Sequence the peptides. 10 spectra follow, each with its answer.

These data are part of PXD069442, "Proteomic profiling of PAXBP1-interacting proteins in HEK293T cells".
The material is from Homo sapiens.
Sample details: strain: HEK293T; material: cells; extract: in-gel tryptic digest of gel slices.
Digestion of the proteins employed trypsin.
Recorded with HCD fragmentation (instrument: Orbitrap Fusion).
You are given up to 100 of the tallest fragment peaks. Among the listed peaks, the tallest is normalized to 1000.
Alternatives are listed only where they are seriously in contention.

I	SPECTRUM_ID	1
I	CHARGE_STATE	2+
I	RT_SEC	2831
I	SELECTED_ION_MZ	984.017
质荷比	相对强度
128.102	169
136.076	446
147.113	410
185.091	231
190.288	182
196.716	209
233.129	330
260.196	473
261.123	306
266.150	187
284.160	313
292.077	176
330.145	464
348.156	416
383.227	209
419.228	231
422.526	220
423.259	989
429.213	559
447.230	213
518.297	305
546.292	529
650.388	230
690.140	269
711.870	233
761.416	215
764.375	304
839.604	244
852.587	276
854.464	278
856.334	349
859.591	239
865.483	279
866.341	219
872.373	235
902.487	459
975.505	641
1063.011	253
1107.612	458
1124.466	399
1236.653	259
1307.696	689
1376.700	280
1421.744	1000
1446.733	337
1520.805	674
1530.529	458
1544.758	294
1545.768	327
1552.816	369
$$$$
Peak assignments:
* 136.076 = immonium Y
* 147.113 = y1
* 185.091 = int(PS)
* 233.129 = a2
* 260.196 = y2
* 261.123 = b2
* 266.150 = int(PSV-18)
* 284.160 = int(PSV)
* 330.145 = b3-18
* 348.156 = b3
* 383.227 = int(PSVV)
* 419.228 = a4
* 423.259 = y3
* 429.213 = b4-18
* 447.230 = b4
* 518.297 = a5
* 546.292 = b5
* 650.388 = y5
* 764.375 = b14-17^2
* 865.483 = y7
* 902.487 = y16^2
* 975.505 = prec-17^2
* 1107.612 = y9
* 1236.653 = y10
* 1307.696 = y11
* 1421.744 = y12
* 1520.805 = y13
* 1544.758 = b14
* 1545.768 = b14 isotope
Likeliest peptide: YPSVVNAENKNTQVYLK (confidence 0.99)

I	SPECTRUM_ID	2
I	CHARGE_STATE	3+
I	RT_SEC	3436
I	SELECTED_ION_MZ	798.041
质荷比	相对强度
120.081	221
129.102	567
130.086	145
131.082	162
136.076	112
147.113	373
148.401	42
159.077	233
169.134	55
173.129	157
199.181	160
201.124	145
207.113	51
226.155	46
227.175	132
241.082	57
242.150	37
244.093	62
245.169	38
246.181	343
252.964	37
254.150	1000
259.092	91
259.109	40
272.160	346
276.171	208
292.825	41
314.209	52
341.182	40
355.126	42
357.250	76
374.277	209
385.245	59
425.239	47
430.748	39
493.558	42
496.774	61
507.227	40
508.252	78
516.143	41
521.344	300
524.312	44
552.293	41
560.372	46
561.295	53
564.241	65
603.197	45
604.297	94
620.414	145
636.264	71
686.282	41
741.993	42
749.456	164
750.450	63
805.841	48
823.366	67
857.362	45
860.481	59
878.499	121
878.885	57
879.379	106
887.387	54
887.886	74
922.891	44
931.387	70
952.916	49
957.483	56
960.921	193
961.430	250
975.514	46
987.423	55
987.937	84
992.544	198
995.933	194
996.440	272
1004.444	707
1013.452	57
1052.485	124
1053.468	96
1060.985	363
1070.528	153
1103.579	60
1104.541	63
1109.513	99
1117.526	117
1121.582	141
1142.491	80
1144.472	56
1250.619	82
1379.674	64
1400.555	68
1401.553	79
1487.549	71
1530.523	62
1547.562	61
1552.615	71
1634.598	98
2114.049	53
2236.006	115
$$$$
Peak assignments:
* 120.081 = immonium F
* 129.102 = y1-18
* 130.086 = y1-17
* 131.082 = a2
* 147.113 = y1
* 159.077 = b2
* 173.129 = int(SL-28)
* 199.181 = int(LL-28)
* 201.124 = int(SL)
* 227.175 = int(LL)
* 241.082 = int(EE-18)
* 244.093 = int(EN)
* 246.181 = y2
* 254.150 = b3-18
* 259.092 = int(EE)
* 272.160 = b3
* 276.171 = int(FK)
* 314.209 = int(SLL)
* 357.250 = y3-17
* 374.277 = y3
* 385.245 = b4
* 430.748 = y7-18^2
* 496.774 = y8^2
* 521.344 = y4
* 552.293 = y9-18^2
* 561.295 = y9^2
* 620.414 = y5
* 749.456 = y6
* 823.366 = y13^2
* 860.481 = y7-18
* 878.499 = y7
* 878.885 = y14-17^2
* 879.379 = y14-17^2 isotope
* 887.387 = y14^2
* 887.886 = y14^2 isotope
* 960.921 = y15^2
* 961.430 = y15^2 isotope
* 975.514 = y8-17
* 992.544 = y8
* 995.933 = y16-17^2
* 996.440 = b9-17
* 1004.444 = y16^2
* 1013.452 = b9
* 1060.985 = y17^2
* 1103.579 = y9-18
* 1117.526 = y18^2
* 1121.582 = y9
* 1142.491 = b10
* 1250.619 = y10
* 1379.674 = y11
Likeliest peptide: ASLLSFQDEEEENEEVFKVK plus a sodium ion in place of a proton (+21.982 Da), site not determined (confidence 0.90)

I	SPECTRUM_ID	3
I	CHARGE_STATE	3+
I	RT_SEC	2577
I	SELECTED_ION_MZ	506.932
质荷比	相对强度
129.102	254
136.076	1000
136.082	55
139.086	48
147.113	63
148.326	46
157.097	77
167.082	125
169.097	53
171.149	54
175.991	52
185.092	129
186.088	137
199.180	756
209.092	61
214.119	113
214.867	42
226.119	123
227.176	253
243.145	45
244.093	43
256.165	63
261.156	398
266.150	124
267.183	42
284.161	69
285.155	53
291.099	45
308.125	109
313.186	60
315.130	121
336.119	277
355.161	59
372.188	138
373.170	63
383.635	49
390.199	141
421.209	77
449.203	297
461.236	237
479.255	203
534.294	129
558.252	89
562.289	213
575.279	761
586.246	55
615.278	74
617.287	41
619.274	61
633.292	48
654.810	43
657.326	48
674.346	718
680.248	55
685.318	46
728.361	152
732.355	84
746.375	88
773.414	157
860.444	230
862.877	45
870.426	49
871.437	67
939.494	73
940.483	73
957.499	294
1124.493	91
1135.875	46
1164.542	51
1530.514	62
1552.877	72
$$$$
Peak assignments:
* 129.102 = y1-18
* 136.076 = immonium Y
* 147.113 = y1
* 157.097 = int(PS-28)
* 167.082 = int(PS-18)
* 185.092 = int(PS)
* 186.088 = int(NA)
* 199.180 = a2
* 214.119 = int(VN)
* 227.176 = b2
* 243.145 = y2-18
* 244.093 = int(EN)
* 261.156 = y2
* 266.150 = int(PSV-18)
* 284.161 = int(PSV)
* 285.155 = int(VNA)
* 313.186 = int(VVN)
* 315.130 = int(NAE)
* 336.119 = int(N[Deamidated]GY)
* 372.188 = y3-18
* 373.170 = y3-17
* 390.199 = y3
* 449.203 = int(IN[Deamidated]GY)
* 461.236 = y4
* 479.255 = y9^2
* 534.294 = a5
* 558.252 = y5-17
* 562.289 = b5
* 575.279 = y5
* 657.326 = y6-17
* 674.346 = y6
* 728.361 = b7-18
* 746.375 = b7
* 773.414 = y7
* 860.444 = y8
* 939.494 = y9-18
* 940.483 = y9-17
* 957.499 = y9
Likeliest peptide: LIN[Deamidated]GYPSVVNAENK (confidence 0.90)

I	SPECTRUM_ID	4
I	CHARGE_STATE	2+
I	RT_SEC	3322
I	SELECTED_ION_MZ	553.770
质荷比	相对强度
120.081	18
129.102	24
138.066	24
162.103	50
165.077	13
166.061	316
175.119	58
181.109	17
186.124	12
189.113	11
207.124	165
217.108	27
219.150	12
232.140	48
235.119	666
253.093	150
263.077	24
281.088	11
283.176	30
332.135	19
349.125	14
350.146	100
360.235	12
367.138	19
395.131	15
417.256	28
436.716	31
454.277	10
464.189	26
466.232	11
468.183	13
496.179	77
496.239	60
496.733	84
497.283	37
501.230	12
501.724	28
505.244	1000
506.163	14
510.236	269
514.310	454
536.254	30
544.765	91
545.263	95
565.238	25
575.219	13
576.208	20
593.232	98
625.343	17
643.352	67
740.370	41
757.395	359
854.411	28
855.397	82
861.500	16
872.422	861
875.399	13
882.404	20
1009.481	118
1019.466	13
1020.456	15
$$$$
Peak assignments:
* 175.119 = y1
* 186.124 = int(GK)
* 207.124 = a2
* 217.108 = b2-18
* 232.140 = y2
* 235.119 = b2
* 253.093 = int(HD)
* 283.176 = int(PGK)
* 332.135 = b3-18
* 350.146 = b3
* 360.235 = y3
* 367.138 = int(HDN)
* 417.256 = y4
* 436.716 = y8^2
* 464.189 = b4
* 496.179 = int(HDNE)
* 496.239 = y9-18^2
* 496.733 = y9-17^2
* 497.283 = y5-17
* 505.244 = y9^2
* 514.310 = y5
* 544.765 = prec-18^2
* 545.263 = prec-17^2
* 565.238 = a5
* 575.219 = b5-18
* 576.208 = b5-17
* 593.232 = b5
* 625.343 = y6-18
* 643.352 = y6
* 740.370 = y7-17
* 757.395 = y7
* 854.411 = y8-18
* 855.397 = y8-17
* 872.422 = y8
* 875.399 = b8
* 1009.481 = y9
Likeliest peptide: PHDNEPGKGR (confidence 0.99)

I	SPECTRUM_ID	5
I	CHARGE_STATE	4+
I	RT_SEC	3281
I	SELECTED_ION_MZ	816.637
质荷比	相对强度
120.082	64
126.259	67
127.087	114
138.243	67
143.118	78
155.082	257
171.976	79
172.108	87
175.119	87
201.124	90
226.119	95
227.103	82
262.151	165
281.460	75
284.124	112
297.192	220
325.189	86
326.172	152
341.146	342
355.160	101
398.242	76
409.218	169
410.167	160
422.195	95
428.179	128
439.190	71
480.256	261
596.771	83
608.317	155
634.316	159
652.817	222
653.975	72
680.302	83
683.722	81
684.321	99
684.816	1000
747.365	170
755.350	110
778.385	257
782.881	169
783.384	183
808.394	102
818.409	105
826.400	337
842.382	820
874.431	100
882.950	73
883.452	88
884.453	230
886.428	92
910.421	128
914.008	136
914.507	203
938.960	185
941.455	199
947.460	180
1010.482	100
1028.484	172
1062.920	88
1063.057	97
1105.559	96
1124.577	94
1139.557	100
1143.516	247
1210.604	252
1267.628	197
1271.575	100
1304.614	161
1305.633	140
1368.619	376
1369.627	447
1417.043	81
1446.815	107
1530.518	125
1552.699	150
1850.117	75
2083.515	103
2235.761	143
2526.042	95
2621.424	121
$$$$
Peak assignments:
* 120.082 = immonium F
* 127.087 = a2
* 155.082 = b2
* 175.119 = y1
* 201.124 = int(SL)
* 226.119 = int(AGP)
* 227.103 = int(PE)
* 262.151 = y2
* 284.124 = int(GPE)
* 297.192 = a4
* 325.189 = b4
* 341.146 = int(PGAD)
* 355.160 = int(AGPE)
* 409.218 = y3
* 428.179 = int(PGADS)
* 480.256 = y4
* 608.317 = y5
* 634.316 = b15^2
* 652.817 = y13-64^2
* 684.816 = y13^2
* 747.365 = b17^2
* 755.350 = y6
* 778.385 = y7-64
* 782.881 = b18^2
* 783.384 = b18^2 isotope
* 826.400 = b19^2
* 842.382 = y7
* 874.431 = b20-17^2
* 882.950 = b20^2
* 883.452 = b20^2 isotope
* 884.453 = b10
* 938.960 = b21-17^2
* 941.455 = y8
* 947.460 = b21^2
* 1010.482 = y9-18
* 1028.484 = y9
* 1139.557 = b13
* 1143.516 = y10
* 1210.604 = b14
* 1267.628 = b15
* 1271.575 = y12
* 1368.619 = y13
* 1369.627 = y13 isotope
Likeliest peptide: GPGITGTKGDPTGAGPEASLEPGADSVSM[Oxidation]QAFSR via the M+2 peak (confidence 0.99)

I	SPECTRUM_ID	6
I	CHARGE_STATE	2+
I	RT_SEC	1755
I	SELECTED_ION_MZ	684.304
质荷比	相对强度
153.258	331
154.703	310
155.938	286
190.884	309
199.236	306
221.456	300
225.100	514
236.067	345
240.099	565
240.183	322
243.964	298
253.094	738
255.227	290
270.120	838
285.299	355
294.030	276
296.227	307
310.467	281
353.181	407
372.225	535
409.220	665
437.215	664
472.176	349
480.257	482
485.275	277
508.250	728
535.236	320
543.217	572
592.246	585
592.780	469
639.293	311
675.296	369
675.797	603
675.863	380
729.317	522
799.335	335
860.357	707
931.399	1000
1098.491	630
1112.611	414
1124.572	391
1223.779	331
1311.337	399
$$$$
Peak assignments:
* 253.094 = y2-17
* 270.120 = y2
* 409.220 = a4
* 437.215 = b4
* 472.176 = y4
* 480.257 = a5
* 508.250 = b5
* 543.217 = y5
* 592.246 = y11^2
* 639.293 = b6
* 675.296 = prec-18^2
* 675.797 = prec-17^2
* 729.317 = y7
* 860.357 = y8
* 931.399 = y9
* 1098.491 = b11
Likeliest peptide: ALDHAMSVASDHN (confidence 0.99)

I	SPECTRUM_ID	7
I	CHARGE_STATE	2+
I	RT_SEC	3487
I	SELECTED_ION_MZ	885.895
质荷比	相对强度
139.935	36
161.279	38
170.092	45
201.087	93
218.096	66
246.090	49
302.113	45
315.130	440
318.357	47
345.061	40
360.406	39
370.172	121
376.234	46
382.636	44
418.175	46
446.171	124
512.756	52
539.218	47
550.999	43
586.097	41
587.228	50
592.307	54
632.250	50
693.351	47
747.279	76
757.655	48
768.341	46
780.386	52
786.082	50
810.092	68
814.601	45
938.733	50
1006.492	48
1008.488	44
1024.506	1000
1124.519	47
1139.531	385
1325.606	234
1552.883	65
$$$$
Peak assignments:
* 201.087 = b2
* 218.096 = int(NM-28)
* 246.090 = int(NM)
* 302.113 = int(WD)
* 315.130 = b3
* 418.175 = a4
* 446.171 = b4
* 512.756 = y9^2
* 592.307 = y5
* 632.250 = b5
* 693.351 = y6
* 747.279 = b6
* 780.386 = y7
* 1006.492 = y9-18
* 1024.506 = y9
* 1139.531 = y10
* 1325.606 = y11
Likeliest peptide: AENMWDPFSTTQTSR (confidence 0.99)

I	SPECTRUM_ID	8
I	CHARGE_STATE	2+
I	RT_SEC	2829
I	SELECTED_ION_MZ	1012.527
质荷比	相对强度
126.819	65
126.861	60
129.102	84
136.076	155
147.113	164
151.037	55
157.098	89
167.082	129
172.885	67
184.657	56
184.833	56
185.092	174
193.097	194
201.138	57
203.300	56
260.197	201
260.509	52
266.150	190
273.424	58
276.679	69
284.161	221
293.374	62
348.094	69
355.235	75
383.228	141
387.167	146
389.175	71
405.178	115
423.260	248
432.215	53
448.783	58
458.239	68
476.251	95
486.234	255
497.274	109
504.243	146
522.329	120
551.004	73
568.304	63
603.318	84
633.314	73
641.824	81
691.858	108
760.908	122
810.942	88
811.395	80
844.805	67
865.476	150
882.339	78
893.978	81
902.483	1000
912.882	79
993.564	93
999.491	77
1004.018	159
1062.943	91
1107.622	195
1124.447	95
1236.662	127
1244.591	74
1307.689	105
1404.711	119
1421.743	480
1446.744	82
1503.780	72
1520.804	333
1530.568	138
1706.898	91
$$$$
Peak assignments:
* 129.102 = y1-18
* 136.076 = immonium Y
* 147.113 = y1
* 157.098 = int(PS-28)
* 167.082 = int(PS-18)
* 185.092 = int(PS)
* 193.097 = a2
* 260.197 = y2
* 266.150 = int(PSV-18)
* 284.161 = int(PSV)
* 383.228 = int(PSVV)
* 387.167 = b4-18
* 405.178 = b4
* 423.260 = y3
* 458.239 = int(NKNT)
* 476.251 = a5
* 486.234 = b5-18
* 497.274 = int(PSVVN)
* 504.243 = b5
* 522.329 = y4
* 603.318 = b6
* 760.908 = y13^2
* 865.476 = y7
* 893.978 = y16-17^2
* 902.483 = y16^2
* 993.564 = y8
* 1004.018 = prec-17^2
* 1107.622 = y9
* 1236.662 = y10
* 1307.689 = y11
* 1404.711 = y12-17
* 1421.743 = y12
* 1503.780 = y13-17
* 1520.804 = y13
* 1706.898 = y15
Likeliest peptide: GYPSVVNAENKNTQVYLK (confidence 0.99)

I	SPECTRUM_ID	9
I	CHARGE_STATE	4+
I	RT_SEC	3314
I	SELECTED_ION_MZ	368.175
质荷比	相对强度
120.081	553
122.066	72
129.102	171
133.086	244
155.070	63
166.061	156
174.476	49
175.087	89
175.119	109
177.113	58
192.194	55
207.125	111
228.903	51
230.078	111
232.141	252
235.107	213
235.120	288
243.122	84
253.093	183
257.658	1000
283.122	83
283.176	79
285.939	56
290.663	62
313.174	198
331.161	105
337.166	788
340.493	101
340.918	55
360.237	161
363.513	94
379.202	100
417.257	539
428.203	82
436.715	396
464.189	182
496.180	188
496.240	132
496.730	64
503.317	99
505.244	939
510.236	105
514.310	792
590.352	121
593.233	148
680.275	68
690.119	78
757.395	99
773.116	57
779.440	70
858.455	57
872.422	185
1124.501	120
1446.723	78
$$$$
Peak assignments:
* 120.081 = immonium F
* 175.119 = y1
* 207.125 = int(PH-28)
* 230.078 = int(DN)
* 232.141 = y2
* 235.107 = a2
* 235.120 = int(PH)
* 253.093 = int(HD)
* 257.658 = y5^2
* 283.176 = int(PGK)
* 313.174 = y6-18^2
* 337.166 = y9^3
* 360.237 = y3
* 379.202 = y7^2
* 417.257 = y4
* 428.203 = y8-17^2
* 436.715 = y8^2
* 464.189 = int(PHDN)
* 496.180 = int(HDNE)
* 496.240 = y9-18^2
* 496.730 = y9-17^2
* 505.244 = y9^2
* 514.310 = y5
* 593.233 = int(PHDNE)
* 757.395 = y7
* 872.422 = y8
Likeliest peptide: DFTPHDNEPGKGR (confidence 0.99)

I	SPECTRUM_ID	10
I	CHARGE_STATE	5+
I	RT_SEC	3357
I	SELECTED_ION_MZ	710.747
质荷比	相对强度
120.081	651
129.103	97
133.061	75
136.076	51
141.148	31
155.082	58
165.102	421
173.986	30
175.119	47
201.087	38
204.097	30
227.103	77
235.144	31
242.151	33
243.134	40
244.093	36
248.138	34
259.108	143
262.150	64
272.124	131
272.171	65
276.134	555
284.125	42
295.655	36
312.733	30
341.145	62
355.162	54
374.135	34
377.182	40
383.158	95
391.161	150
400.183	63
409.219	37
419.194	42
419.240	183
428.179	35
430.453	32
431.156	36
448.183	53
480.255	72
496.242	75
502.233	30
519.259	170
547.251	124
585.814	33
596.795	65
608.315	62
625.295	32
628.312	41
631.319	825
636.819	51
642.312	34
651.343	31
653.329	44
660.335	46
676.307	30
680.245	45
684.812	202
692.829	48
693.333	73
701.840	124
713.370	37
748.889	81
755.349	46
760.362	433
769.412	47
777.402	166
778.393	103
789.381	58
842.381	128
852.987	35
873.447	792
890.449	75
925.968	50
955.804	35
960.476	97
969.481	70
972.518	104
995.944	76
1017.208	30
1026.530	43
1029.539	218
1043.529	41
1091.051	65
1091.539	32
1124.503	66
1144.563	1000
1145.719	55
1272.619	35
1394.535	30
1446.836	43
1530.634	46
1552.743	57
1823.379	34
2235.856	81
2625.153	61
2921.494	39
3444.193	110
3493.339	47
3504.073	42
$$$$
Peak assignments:
* 120.081 = immonium F
* 175.119 = y1
* 262.150 = y2
* 295.655 = y5-18^2
* 409.219 = y3
* 480.255 = y4
* 585.814 = b13^2
* 608.315 = y5
* 676.307 = y13-17^2
* 684.812 = y13^2
* 713.370 = b16^2
* 748.889 = b17^2
* 755.349 = y6
* 769.412 = b9
* 777.402 = b18^2
* 842.381 = y7
* 890.449 = b20^2
* 925.968 = b21^2
* 960.476 = b22-18^2
* 969.481 = b22^2
Likeliest peptide: GTKGPGITGTKGDPTGAGPEASLEPGADSVSM[Oxidation]QAFSR via the M+2 peak (confidence 0.90)